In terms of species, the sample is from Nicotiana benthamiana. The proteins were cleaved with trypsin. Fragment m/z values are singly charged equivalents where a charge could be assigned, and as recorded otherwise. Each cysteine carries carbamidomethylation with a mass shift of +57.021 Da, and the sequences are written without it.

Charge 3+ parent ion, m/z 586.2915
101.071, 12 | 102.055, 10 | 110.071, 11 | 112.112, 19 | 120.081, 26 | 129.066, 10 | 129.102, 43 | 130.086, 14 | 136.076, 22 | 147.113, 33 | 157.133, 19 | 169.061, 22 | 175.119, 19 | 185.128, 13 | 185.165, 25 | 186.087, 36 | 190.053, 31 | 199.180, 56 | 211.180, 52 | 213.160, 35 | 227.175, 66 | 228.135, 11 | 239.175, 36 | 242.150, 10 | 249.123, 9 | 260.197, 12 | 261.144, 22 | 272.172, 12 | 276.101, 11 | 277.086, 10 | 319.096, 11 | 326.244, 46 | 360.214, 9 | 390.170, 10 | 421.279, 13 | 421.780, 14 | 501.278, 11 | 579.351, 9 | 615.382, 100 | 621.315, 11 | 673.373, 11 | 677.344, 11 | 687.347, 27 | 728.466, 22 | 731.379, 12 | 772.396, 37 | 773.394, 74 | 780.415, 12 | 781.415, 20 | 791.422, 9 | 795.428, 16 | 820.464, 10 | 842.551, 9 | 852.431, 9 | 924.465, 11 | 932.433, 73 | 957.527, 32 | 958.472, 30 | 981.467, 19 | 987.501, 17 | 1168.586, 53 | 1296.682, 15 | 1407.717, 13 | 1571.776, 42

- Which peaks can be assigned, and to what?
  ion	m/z
y1	147.113
y2	260.197
y5	579.351
y7	795.428
y8	924.465
y10	1168.586
y11	1296.682
y13	1571.776
b2	186.087
y1-H2O	129.102
y1-NH3	130.086
y12-NH3	1407.717
b2-NH3	169.061
imm. Q	101.071
imm. E	102.055
imm. F	120.081

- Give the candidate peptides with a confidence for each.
  GQM(ox)QKPFEDTTFALK
Match confidence: highly likely, 95%

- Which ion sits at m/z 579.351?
  m/z 579.351 is due to y5, that is, the last 5 residues (TFALK), charge 1+.